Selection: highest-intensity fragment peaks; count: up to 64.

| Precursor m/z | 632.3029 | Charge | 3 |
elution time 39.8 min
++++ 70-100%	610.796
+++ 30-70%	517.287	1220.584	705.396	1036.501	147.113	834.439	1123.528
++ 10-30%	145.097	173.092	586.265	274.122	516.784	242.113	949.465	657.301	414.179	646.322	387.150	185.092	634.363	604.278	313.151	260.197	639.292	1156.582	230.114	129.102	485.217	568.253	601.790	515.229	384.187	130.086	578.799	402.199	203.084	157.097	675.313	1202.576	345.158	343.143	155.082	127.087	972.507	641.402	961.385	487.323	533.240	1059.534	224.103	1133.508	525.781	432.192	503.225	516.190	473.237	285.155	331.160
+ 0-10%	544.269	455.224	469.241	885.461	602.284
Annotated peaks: 147.11 [y1+ +K] | 260.20 [y2+ +I] | 487.32 [y4+ +NL] | 634.36 [y5+ +M(+15.99)] | 705.40 [y6+ +A] | 834.44 [y7+ +E] | 949.47 [y8+ +D] | 1036.50 [y9+ +S] | 1123.53 [y10+ +S] | 1220.58 [y11+ +P] | 610.80 [y11++] | 173.09 [b2+ +AT] | 331.16 [b4+ +SA] | 402.20 [b5+ +A] | 533.24 [b6+ +M] | 604.28 [b7+ +A] | 675.31 [b8+ +A] | 129.10 [y1-H2O+] | 130.09 [y1-NH3+] | 641.40 [y6-CH4SO+] | 972.51 [y9-CH4SO+] | 1059.53 [y10-CH4SO+] | 1156.58 [y11-CH4SO+] | 1202.58 [y11-H2O+] | 578.80 [y11-CH4SO++] | 601.79 [y11-H2O++] | 602.28 [y11-NH3++] | 155.08 [b2-H2O+] | 242.11 [b3-H2O+] | 313.15 [b4-H2O+] | 384.19 [b5-H2O+] | 515.23 [b6-H2O+] | 586.27 [b7-H2O+] | 657.30 [b8-H2O+] | 145.10 [a2+] | 157.10 [int PS-CO] | 185.09 [int PS] | 203.08 [int AM] | 230.11 [int SAA] | 274.12 [int AAM] | 345.16 [int AAMA] | 387.15 [int PSSD]
Putative peptide: ATSAAMAAPSSDEAM(+15.99)NLIK 0.99
Chemical formula: C77H131N21O30S2; Calculated mass: 1893.8812 Da; Precursor error: +3.0 ppm; Cleavages seen: 15 of 18; Species: Homo sapiens; Residues whose order the peaks leave open: A1-T2, S3-A4, N16-L17

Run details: The sample derives from Homo sapiens. The digesting enzyme was trypsin. Tandem mass spectra were obtained by HCD.